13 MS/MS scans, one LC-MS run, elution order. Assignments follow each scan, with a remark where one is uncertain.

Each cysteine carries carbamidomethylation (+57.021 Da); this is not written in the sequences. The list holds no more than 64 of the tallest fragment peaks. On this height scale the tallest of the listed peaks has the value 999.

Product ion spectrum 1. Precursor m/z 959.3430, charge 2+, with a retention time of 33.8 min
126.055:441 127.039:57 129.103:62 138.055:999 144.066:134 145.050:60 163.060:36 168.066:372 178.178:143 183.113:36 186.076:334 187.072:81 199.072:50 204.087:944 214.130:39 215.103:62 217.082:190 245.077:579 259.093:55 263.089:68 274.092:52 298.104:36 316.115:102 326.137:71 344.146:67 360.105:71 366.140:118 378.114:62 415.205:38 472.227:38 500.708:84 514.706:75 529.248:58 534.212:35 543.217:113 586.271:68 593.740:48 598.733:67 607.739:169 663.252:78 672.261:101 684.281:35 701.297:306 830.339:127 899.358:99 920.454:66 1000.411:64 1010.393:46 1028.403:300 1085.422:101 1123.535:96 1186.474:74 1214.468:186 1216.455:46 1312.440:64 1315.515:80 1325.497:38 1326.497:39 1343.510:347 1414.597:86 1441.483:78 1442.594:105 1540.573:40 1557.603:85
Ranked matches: {"RGGGSGGGDES[Phospho]EGEEVDED": "secure, 99%"}
Source protein: Transcriptional regulator protein Pur-beta (Purb, O35295)
Ion assignments: 214.130 = b2; 245.077 = y2-H2O; 263.089 = y2; 298.104 = internal EGE-H2O; 316.115 = internal EGE; 326.137 = internal EVD-H2O; 344.146 = internal EVD; 360.105 = y3-H2O; 378.114 = y3; 415.205 = b5; 472.227 = b6; 514.706 = b12-H3PO4++; 529.248 = b7; 543.217 = b13-H3PO4++; 586.271 = b8; 607.739 = b14-H3PO4++; 672.261 = b15-H3PO4++; 701.297 = b9; 830.339 = b10; 899.358 = b11-H3PO4; 1028.403 = b12-H3PO4; 1085.422 = b13-H3PO4; 1214.468 = b14-H3PO4; 1312.440 = b14; 1343.510 = b15-H3PO4; 1441.483 = b15; 1557.603 = b17-H3PO4

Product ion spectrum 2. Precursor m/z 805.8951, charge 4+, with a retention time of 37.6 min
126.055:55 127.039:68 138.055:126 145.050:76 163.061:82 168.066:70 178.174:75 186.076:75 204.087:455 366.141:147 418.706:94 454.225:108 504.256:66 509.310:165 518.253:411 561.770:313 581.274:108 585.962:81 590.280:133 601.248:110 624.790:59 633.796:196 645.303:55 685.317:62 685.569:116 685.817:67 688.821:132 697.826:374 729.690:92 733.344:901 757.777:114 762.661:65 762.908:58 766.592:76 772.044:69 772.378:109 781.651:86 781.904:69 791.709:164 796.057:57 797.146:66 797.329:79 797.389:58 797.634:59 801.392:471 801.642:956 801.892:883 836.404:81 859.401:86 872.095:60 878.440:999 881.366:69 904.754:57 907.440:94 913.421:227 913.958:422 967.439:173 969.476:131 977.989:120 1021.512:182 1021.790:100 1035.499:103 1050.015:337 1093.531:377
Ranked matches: {"REHANIDAQSGSQAPNPSTTISPGKS[Phospho]PPPAK": "outside chance, 35%", "REHANIDAQSGSQAPNPSTTIS[Phospho]PGKSPPPAK": "outside chance, 35%", "REHANIDAQSGSQAPNPS[Phospho]TTISPGKSPPPAK": "outside chance, 5%"}
The fragments leave the site open.
Ion assignments (top candidate): 418.706 = b7++; 454.225 = b8++; 509.310 = y5; 518.253 = b9++; 561.770 = b10++; 581.274 = b11-H2O++; 585.962 = y17+++; 590.280 = b11++; 624.790 = b12-H2O++; 633.796 = b12++; 688.821 = b13-H2O++; 697.826 = b13++; 733.344 = b14++; 772.044 = y23+++; 772.378 = y23+++ M+1; 801.392 = parent-H2O++++; 801.642 = parent-NH3++++; 801.892 = parent-NH3++++ M+1; 836.404 = b7; 878.440 = y17++; 904.754 = b26+++; 907.440 = b8; 913.958 = y18++; 969.476 = y19-NH3++; 977.989 = y19++; 1021.512 = y20++; 1035.499 = b9; 1050.015 = y21++; 1093.531 = y22++

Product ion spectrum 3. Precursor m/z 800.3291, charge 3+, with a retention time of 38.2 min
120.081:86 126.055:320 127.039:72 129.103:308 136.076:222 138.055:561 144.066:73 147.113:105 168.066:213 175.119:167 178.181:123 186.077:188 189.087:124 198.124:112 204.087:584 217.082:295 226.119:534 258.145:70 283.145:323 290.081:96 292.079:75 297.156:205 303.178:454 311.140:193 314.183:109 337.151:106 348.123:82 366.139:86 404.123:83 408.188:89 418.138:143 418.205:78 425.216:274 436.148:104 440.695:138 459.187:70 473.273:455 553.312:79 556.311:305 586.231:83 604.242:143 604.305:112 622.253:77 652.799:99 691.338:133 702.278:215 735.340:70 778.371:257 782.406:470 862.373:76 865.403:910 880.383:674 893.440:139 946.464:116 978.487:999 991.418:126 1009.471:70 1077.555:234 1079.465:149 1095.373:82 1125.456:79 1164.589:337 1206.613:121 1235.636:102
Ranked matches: {"SEMCENSEQPQAQPET[Phospho]PTQK": "probable, 90%"}
Source protein: Reticulon-3 (Rtn3, Q9ES97)
Ion assignments: 129.103 = y1-H2O; 147.113 = y1; 189.087 = a2; 217.082 = b2; 258.145 = y2-NH3; 297.156 = internal PQA; 348.123 = b3; 404.123 = internal CEN; 425.216 = internal QPQA; 440.695 = y7++; 459.187 = internal NSEQ; 473.273 = y4; 556.311 = y5-H3PO4; 652.799 = y11++; 782.406 = y7-H3PO4; 862.373 = y7-H2O; 880.383 = y7; 991.418 = y8-NH3; 1095.373 = b9; 1206.613 = y11-H3PO4

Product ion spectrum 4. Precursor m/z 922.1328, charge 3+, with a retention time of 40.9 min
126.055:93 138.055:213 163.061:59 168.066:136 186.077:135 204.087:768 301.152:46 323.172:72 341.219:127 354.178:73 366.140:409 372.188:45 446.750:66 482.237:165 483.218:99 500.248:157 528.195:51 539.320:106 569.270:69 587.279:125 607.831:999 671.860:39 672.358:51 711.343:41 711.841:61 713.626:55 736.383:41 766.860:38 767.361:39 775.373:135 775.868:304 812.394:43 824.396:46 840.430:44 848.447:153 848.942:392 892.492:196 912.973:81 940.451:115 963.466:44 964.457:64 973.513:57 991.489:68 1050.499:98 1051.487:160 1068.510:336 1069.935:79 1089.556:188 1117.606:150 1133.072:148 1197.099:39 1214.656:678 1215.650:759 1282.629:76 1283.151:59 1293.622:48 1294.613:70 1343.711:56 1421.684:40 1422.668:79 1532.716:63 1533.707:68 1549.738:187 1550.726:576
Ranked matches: {"GSGVAQSPQQQPQQQ[Deamidated]PPQPQQPTPPK": "probable, 85%", "GSGVAQSPQQQPQQ[Deamidated]QPPQPQQPTPPK": "outside chance, 10%"}
The fragments leave the site open.
Source protein: Phosphofurin acidic cluster sorting protein 1 (Pacs1, Q8K212)
Ion assignments (top candidate): 301.152 = b4; 323.172 = internal PPQ; 341.219 = y3; 354.178 = b5-H2O; 372.188 = b5; 446.750 = y8++; 482.237 = b6-H2O; 483.218 = b6-NH3; 500.248 = b6; 539.320 = y5; 569.270 = b7-H2O; 587.279 = b7; 607.831 = y11++; 672.358 = y12++; 736.383 = y13++; 812.394 = b9; 840.430 = y15-NH3++; 848.942 = y15++; 892.492 = y8; 912.973 = y16++; 940.451 = b10; 1050.499 = b11-H2O; 1051.487 = b11-NH3; 1068.510 = b11; 1089.556 = y19++; 1117.606 = y10; 1133.072 = y20++; 1197.099 = y21++; 1214.656 = y11; 1215.650 = y11 M+1; 1293.622 = b13; 1343.711 = y12; 1421.684 = b14; 1532.716 = b15-H2O; 1533.707 = b15-NH3; 1550.726 = b15

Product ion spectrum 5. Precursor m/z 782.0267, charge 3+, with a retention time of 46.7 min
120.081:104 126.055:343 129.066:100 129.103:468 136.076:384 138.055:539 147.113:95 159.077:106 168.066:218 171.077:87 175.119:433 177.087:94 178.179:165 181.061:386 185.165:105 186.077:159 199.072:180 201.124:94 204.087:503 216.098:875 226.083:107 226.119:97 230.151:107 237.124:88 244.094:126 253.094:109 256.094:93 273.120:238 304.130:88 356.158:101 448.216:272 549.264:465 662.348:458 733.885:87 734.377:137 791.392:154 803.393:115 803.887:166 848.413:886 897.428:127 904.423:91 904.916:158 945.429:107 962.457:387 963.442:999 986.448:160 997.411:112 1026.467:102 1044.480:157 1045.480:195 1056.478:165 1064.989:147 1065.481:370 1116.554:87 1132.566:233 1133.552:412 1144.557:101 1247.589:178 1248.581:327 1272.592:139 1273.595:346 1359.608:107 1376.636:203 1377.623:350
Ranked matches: {"SQGTYSDTKEN[Deamidated]GINGELTSADR": "favoured, 80%", "SQGTYSDTKENGIN[Deamidated]GELTSADR": "outside chance, 20%"}
The fragments leave the site open.
Source protein: Microtubule-associated protein 2 (Map2, P20357)
Ion assignments (top candidate): 136.076 = Y immonium; 159.077 = internal GT; 175.119 = y1; 199.072 = b2-NH3; 216.098 = b2; 230.151 = internal TK; 256.094 = b3-NH3; 273.120 = b3; 356.158 = b4-H2O; 448.216 = y4; 549.264 = y5; 662.348 = y6; 791.392 = y7; 803.393 = y15++; 848.413 = y8; 904.423 = y17++; 945.429 = y9-NH3; 962.457 = y9; 1056.478 = y20-NH3++; 1064.989 = y20++; 1132.566 = y11; 1247.589 = y12; 1359.608 = y13-NH3; 1376.636 = y13

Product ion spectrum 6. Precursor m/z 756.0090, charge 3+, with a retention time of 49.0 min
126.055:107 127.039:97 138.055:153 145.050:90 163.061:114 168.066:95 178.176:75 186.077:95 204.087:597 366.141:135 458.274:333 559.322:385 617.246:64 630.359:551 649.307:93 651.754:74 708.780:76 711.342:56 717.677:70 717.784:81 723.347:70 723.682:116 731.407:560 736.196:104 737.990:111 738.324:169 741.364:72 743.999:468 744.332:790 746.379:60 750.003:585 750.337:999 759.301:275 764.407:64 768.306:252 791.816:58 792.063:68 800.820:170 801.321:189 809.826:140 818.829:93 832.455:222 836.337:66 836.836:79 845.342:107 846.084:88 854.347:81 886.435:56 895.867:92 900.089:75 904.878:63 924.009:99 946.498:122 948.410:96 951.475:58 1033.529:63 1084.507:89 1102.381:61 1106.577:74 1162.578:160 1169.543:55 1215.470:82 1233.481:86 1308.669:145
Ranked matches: {"EAGLS[Phospho]QSHDDLSNTTATPSVR": "favoured, 65%", "EAGLSQS[Phospho]HDDLSNTTATPSVR": "outside chance, 20%"}
The fragments leave the site open.
Ion assignments (top candidate): 458.274 = y4; 559.322 = y5; 617.246 = b11++; 630.359 = y6; 651.754 = b12-H2O++; 708.780 = b13-H2O++; 717.784 = b13++; 723.347 = parent-H3PO4+++; 723.682 = parent-H3PO4+++ M+1; 731.407 = y7; 750.003 = parent-H2O+++; 750.337 = parent-NH3+++; 759.301 = b14-H2O++; 768.306 = b14++; 809.826 = b15-H2O++; 818.829 = b15++; 832.455 = y8; 845.342 = b16-H2O++; 854.347 = b16++; 895.867 = b17-H2O++; 904.878 = b17++; 946.498 = y9; 948.410 = y17++; 1033.529 = y10; 1102.381 = b10-H2O; 1215.470 = b11-H2O; 1233.481 = b11

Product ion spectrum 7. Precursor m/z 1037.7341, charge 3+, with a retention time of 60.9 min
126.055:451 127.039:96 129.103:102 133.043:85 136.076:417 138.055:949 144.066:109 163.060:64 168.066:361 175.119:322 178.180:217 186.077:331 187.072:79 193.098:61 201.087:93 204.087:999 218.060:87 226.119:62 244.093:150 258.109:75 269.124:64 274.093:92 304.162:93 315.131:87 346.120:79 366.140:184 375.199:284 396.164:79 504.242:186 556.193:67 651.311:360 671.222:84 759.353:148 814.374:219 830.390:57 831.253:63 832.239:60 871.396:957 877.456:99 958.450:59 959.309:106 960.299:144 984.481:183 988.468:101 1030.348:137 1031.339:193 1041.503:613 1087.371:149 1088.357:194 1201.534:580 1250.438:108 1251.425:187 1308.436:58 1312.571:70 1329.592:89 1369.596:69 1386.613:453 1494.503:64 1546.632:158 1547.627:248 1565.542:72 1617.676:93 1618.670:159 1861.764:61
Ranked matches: {"GGSGHCDCQ[Deamidated]AGYGGEACGQCGLGYFEAER": "probable, 90%"}
Ion assignments: 133.043 = C(cam) immonium; 136.076 = Y immonium; 175.119 = y1; 187.072 = internal GE; 201.087 = internal Q[Deamidated]A; 218.060 = internal CG; 244.093 = internal GGE; 258.109 = internal Q[Deamidated]AG; 304.162 = y2; 315.131 = internal GGEA; 346.120 = internal CGQ; 375.199 = y3; 396.164 = b5; 504.242 = y4; 556.193 = b6; 651.311 = y5; 671.222 = b7; 814.374 = y6; 831.253 = b8; 871.396 = y7; 960.299 = b9; 984.481 = y8; 1031.339 = b10; 1041.503 = y9; 1088.357 = b11; 1201.534 = y10; 1251.425 = b12; 1308.436 = b13; 1312.571 = y11-NH3; 1329.592 = y11; 1369.596 = y12-NH3; 1386.613 = y12; 1494.503 = b15; 1546.632 = y13; 1547.627 = y13 M+1; 1565.542 = b16; 1617.676 = y14; 1618.670 = y14 M+1

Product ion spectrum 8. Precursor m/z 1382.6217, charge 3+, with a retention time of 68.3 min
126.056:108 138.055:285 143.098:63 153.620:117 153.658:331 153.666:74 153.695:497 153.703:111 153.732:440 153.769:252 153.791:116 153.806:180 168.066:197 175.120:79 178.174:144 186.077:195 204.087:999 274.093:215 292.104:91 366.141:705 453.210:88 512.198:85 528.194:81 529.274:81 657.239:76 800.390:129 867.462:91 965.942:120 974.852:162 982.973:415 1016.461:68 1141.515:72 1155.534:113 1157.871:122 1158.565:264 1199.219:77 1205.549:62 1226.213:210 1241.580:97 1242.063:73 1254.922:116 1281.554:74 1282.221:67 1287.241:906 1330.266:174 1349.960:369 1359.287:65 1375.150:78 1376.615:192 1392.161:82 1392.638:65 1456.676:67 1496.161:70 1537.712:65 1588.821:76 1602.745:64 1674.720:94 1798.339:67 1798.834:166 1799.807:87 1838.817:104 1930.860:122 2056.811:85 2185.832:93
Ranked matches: {"ASQPS[Phospho]PPAQEAGYSTLAQSYTPDHPSELPEEPSSPQER": "uncertain, 40%", "AS[Phospho]QPSPPAQEAGYSTLAQSYTPDHPSELPEEPSSPQER": "outside chance, 5%"}
The fragments leave the site open.
Ion assignments (top candidate): 175.120 = y1; 453.210 = b5-H3PO4; 529.274 = y4; 800.390 = y7; 965.942 = y17++; 1016.461 = y18++; 1141.515 = y20++; 1155.534 = y10; 1205.549 = y21++; 1287.241 = y35+++; 1349.960 = parent-H3PO4+++; 1376.615 = parent-H2O+++; 1496.161 = b28++; 1798.339 = y33++; 1798.834 = y33++ M+1; 1930.860 = y17

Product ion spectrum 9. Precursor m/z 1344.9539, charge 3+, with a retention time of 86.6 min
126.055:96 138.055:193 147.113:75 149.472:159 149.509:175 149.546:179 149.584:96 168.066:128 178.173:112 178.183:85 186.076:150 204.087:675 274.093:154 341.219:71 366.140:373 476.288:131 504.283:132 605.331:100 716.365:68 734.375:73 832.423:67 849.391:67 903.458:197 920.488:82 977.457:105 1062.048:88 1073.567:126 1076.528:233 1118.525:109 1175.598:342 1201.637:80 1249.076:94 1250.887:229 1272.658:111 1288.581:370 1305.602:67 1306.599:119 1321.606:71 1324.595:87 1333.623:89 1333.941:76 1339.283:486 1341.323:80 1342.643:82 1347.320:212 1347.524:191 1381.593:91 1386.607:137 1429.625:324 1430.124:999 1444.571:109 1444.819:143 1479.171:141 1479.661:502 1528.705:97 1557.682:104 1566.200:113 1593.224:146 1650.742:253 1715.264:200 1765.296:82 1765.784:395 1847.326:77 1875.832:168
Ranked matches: {"GILGYTEDQVVSCDFNSNSHSSTFDAGAGIALN[Ammonia-loss]DNFVK": "outside chance, 20%", "GILGYTEDQVVSCDFNSNSHSSTFDAGAGIALNDN[Ammonia-loss]FVK": "outside chance, 20%"}
The fragments leave the site open.
Ion assignments (top candidate): 147.113 = y1; 341.219 = b4; 476.288 = a5; 504.283 = b5; 605.331 = b6; 716.365 = b7-H2O; 734.375 = b7; 832.423 = y7; 903.458 = y8; 977.457 = b9; 1073.567 = y10; 1076.528 = b10; 1175.598 = b11; 1201.637 = y12; 1272.658 = y13; 1339.283 = parent-NH3+++; 1429.625 = y27++; 1430.124 = y27++ M+1; 1479.171 = y28++; 1528.705 = y29++; 1765.296 = y33++

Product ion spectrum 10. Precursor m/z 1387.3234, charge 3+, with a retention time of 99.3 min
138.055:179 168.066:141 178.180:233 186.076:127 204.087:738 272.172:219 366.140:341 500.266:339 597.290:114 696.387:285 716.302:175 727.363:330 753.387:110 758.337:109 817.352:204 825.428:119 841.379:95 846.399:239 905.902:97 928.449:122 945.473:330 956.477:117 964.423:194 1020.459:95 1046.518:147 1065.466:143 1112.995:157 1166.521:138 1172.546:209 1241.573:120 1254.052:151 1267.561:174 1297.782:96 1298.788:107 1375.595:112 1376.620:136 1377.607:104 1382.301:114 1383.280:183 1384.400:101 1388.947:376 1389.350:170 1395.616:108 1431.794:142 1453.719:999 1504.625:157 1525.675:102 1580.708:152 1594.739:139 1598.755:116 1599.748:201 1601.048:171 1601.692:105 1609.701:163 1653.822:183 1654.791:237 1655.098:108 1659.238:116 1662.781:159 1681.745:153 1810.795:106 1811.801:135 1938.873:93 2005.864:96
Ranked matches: {"DGELSISNEDDSLEN[Deamidated]GQSLSSSQLSLPALSEMEPVPMPR": "outside chance, 35%", "DGELSISNEDDSLENGQSLSSSQLSLPALSEMEPVPMPR as its M+1 isotope": "outside chance, 25%", "DGELSISNEDDSLENGQ[Deamidated]SLSSSQLSLPALSEMEPVPMPR": "outside chance, 10%", "DGELSISNEDDSLENGQSLSSSQ[Deamidated]LSLPALSEMEPVPMPR": "outside chance, 10%"}
Ion assignments (top candidate): 272.172 = y2; 500.266 = y4; 597.290 = b6-H2O; 696.387 = y6; 727.363 = y13++; 825.428 = y7; 956.477 = y8; 1172.546 = y10; 1375.595 = b13; 1453.719 = y13; 1504.625 = b14; 1599.748 = y30-NH3++; 1653.822 = y15

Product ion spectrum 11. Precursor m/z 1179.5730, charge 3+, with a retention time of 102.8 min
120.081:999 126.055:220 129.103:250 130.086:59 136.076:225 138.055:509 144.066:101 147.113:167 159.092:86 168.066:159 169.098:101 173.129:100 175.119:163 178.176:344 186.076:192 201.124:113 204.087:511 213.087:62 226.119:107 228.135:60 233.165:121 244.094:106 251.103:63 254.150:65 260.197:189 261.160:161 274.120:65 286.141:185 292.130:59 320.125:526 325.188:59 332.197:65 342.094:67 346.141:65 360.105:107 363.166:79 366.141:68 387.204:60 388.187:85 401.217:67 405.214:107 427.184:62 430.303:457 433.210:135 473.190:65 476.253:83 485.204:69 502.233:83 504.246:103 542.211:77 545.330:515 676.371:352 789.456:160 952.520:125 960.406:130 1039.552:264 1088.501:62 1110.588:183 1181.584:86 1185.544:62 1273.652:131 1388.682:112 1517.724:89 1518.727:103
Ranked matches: {"GDFLASLENDIKPAFGTNQ[Deamidated]EDYASYIMN[Deamidated]GIIK": "uncertain, 40%", "GDFLASLENDIKPAFGTN[Deamidated]QEDYASYIMN[Deamidated]GIIK": "outside chance, 35%", "GDFLASLEN[Deamidated]DIKPAFGTNQEDYASYIMN[Deamidated]GIIK": "outside chance, 10%", "GDFLASLENDIKPAFGTNQEDYASYIMN[Deamidated]GIIK as its M+1 isotope": "outside chance, 10%"}
Ion assignments (top candidate): 120.081 = F immonium; 129.103 = y1-H2O; 130.086 = y1-NH3; 136.076 = Y immonium; 147.113 = y1; 169.098 = internal PA; 173.129 = internal SL-CO; 201.124 = internal SL; 233.165 = internal FL-CO; 244.094 = internal EN; 251.103 = internal SY; 260.197 = y2; 261.160 = internal FL; 286.141 = internal N[Deamidated]GI; 292.130 = a3; 320.125 = b3; 332.197 = internal FLA; 405.214 = a4; 430.303 = y4; 433.210 = b4; 476.253 = a5; 485.204 = internal YASY; 504.246 = b5; 545.330 = y5; 676.371 = y6; 789.456 = y7; 952.520 = y8; 1039.552 = y9; 1110.588 = y10; 1273.652 = y11; 1388.682 = y12; 1517.724 = y13; 1518.727 = y13 M+1

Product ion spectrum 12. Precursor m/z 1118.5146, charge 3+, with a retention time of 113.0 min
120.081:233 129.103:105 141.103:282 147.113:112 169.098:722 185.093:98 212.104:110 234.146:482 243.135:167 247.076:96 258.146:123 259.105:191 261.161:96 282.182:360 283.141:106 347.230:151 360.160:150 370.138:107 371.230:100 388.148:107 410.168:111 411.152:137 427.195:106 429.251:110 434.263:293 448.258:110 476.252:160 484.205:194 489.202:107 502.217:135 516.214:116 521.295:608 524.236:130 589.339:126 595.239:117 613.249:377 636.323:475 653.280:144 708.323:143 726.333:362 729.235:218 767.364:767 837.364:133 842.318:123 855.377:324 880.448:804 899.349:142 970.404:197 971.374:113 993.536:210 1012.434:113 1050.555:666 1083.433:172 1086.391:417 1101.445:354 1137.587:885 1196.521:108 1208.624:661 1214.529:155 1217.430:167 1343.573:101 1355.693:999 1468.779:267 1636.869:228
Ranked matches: {"TTTS[Phospho]EELEDMLESGNPAIFASGIIMDSSISK": "uncertain, 40%", "TT[Phospho]TSEELEDMLESGNPAIFASGIIMDSSISK": "outside chance, 25%", "TTT[Phospho]SEELEDMLESGNPAIFASGIIMDSSISK": "outside chance, 20%", "T[Phospho]TTSEELEDMLESGNPAIFASGIIMDSSISK": "outside chance, 15%"}
The fragments leave the site open.
Ion assignments (top candidate): 120.081 = F immonium; 129.103 = y1-H2O; 141.103 = internal PA-CO; 147.113 = y1; 169.098 = internal PA; 185.093 = b2-H2O; 212.104 = internal NP; 234.146 = y2; 243.135 = internal EL; 247.076 = internal DM; 258.146 = internal SGI; 259.105 = internal SGN; 261.161 = internal IF; 282.182 = internal PAI; 283.141 = internal NPA; 347.230 = y3; 360.160 = internal DML; 371.230 = internal SGII; 388.148 = internal ESGN; 429.251 = internal PAIF; 434.263 = y4; 489.202 = internal LEDM; 502.217 = b5-H3PO4; 521.295 = y5; 636.323 = y6; 729.235 = b6; 767.364 = y7; 842.318 = b7; 880.448 = y8; 993.536 = y9; 1050.555 = y10; 1086.391 = b9; 1137.587 = y11; 1208.624 = y12; 1217.430 = b10; 1355.693 = y13; 1468.779 = y14; 1636.869 = y16

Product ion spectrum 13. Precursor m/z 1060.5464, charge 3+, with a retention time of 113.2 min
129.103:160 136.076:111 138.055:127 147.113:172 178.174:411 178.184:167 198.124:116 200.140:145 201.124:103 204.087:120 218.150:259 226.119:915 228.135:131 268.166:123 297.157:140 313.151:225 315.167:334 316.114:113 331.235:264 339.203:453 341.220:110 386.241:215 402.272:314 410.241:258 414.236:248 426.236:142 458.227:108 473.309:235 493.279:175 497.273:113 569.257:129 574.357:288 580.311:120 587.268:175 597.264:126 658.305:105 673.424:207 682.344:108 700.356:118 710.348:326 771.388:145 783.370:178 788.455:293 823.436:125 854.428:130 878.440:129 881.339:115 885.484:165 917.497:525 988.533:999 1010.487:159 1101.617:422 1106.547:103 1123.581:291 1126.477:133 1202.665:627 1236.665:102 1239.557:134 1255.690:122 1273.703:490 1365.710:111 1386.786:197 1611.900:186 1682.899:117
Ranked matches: {"LSNVSSSGS[Phospho]INLLESPQLATLAEDVTAALAK": "outside chance, 30%", "LSNVSS[Phospho]SGSINLLESPQLATLAEDVTAALAK": "outside chance, 25%", "LSNVSSS[Phospho]GSINLLESPQLATLAEDVTAALAK": "outside chance, 25%", "LSNVS[Phospho]SSGSINLLESPQLATLAEDVTAALAK": "outside chance, 10%"}
The fragments leave the site open.
Ion assignments (top candidate): 129.103 = y1-H2O; 147.113 = y1; 198.124 = internal PQ-CO; 200.140 = y2-H2O; 201.124 = b2; 218.150 = y2; 226.119 = internal PQ; 228.135 = internal IN; 297.157 = b3-H2O; 313.151 = internal SPQ; 315.167 = b3; 316.114 = internal AED; 331.235 = y3; 339.203 = internal PQL; 341.220 = internal INL; 386.241 = a4; 402.272 = y4; 410.241 = internal PQLA; 414.236 = b4; 426.236 = internal SPQL; 473.309 = y5; 574.357 = y6; 658.305 = b7-NH3; 673.424 = y7; 788.455 = y8; 881.339 = b9-H2O; 917.497 = y9; 988.533 = y10; 1101.617 = y11; 1126.477 = b11; 1202.665 = y12; 1239.557 = b12; 1255.690 = y13-H2O; 1273.703 = y13; 1386.786 = y14; 1611.900 = y16

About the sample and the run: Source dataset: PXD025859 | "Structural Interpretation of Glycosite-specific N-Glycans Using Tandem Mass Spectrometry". Sample details: organism: Mus musculus; material: brain; treatment: untreated; extract: MAX glycopeptide enrichment. Protease for the digest: trypsin. Instrument and fragmentation method: Orbitrap Fusion Lumos, HCD.